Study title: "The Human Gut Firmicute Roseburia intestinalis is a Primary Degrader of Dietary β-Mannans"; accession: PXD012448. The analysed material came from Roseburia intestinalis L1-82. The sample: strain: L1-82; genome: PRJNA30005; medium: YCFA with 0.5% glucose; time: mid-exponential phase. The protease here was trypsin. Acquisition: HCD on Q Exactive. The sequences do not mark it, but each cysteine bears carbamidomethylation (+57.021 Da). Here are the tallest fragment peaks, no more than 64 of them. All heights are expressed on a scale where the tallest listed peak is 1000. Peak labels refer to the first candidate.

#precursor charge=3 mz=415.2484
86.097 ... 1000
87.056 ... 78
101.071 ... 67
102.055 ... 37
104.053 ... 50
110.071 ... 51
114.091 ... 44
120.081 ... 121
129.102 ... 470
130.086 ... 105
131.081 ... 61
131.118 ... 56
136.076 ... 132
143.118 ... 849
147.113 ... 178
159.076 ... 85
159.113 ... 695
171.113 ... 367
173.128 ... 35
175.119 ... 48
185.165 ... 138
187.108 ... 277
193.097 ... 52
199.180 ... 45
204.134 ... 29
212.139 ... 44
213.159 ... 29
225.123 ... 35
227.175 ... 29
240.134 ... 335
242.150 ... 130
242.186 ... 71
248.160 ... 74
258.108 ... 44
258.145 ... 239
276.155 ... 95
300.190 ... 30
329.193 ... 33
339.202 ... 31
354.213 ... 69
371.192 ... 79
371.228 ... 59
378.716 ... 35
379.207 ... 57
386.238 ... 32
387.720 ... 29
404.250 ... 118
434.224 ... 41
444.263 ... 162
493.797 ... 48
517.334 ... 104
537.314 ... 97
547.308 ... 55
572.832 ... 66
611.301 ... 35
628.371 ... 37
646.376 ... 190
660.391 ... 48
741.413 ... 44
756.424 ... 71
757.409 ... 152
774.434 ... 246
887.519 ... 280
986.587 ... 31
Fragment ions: L/I immonium (86.10), Q immonium (101.07), E immonium (102.06), y1-H2O (129.10), y1-NH3 (130.09), internal AS-CO (131.08), a2 (143.12), y1 (147.11), internal AS (159.08), internal SV-CO (159.11), b2 (171.11), internal VI-CO (185.17), internal SV (187.11), internal VI (213.16), b3-H2O (240.13), internal IQ (242.15), internal LK (242.19), internal QE (258.11), b3 (258.15), y2 (276.16), internal SVI (300.19), b4-H2O (339.20), internal IQE (371.19), internal ELK (371.23), y6-H2O^2 (378.72), y6-NH3^2 (379.21), y3-H2O (386.24), y6^2 (387.72), y3 (404.25), y7^2 (444.26), y8^2 (493.80), y4 (517.33), y9^2 (537.31), y10^2 (572.83), y5-H2O (628.37), y5 (646.38), y6-H2O (756.42), y6-NH3 (757.41), y6 (774.43), y7 (887.52), y8 (986.59)
Candidate peptides:
1. VASVIQELKEK [0.99]
Modifications: none
Theoretical neutral mass: 1242.7184 Da
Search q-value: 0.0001
From protein: Methylenetetrahydrofolate reductase (metF, C7GI33)